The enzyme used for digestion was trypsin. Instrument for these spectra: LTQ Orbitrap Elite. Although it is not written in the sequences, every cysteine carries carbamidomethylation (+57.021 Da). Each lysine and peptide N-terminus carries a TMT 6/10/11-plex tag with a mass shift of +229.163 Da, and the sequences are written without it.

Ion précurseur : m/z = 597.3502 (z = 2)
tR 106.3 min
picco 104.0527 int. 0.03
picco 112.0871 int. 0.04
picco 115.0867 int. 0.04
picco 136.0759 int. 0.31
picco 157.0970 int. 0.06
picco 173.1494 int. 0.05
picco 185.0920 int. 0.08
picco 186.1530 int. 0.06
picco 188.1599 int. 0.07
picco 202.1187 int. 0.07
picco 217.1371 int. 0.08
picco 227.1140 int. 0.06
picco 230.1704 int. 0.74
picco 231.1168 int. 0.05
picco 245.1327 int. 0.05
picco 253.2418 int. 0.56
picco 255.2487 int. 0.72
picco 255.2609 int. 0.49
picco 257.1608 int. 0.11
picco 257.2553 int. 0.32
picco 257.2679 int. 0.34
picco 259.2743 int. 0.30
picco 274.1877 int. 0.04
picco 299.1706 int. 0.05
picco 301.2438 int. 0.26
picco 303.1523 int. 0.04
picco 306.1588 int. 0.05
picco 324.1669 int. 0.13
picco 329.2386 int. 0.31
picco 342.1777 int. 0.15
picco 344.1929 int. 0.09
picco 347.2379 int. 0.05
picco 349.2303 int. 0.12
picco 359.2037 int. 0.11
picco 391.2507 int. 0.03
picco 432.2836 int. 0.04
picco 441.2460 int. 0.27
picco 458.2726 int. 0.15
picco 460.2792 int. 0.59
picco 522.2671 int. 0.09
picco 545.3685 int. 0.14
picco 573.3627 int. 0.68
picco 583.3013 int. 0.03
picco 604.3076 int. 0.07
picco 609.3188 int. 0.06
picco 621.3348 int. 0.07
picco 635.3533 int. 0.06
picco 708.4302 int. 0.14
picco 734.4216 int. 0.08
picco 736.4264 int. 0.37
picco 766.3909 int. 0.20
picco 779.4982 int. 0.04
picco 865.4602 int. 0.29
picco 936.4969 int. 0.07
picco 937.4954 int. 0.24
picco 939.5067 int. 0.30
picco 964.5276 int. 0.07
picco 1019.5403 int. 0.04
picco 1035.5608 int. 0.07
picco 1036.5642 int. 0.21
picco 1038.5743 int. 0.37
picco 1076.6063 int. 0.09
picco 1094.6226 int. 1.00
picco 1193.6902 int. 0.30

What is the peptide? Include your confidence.
VMLYPSRV
Confidence in the match: 0.99

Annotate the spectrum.
  104.0527 immonium M
  112.0871 immonium R-NH3
  136.0759 immonium Y
  230.1704 tag ion
  257.1608 y2-NH3
  274.1877 y2
  301.2438 a1
  329.2386 b1
  344.1929 y3-NH3
  359.2037 y6-NH3²⁺
  432.2836 a2
  441.2460 y4-NH3
  458.2726 y4
  460.2792 b2
  545.3685 a3
  573.3627 b3
  604.3076 y5-NH3
  621.3348 y5
  708.4302 a4
  734.4216 y6
  736.4264 b4
  865.4602 y7
  1076.6063 b7
  1193.6902 parent

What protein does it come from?
Large ribosomal subunit protein eL33 (A0A3Q2G7M4), residues 103 to 110.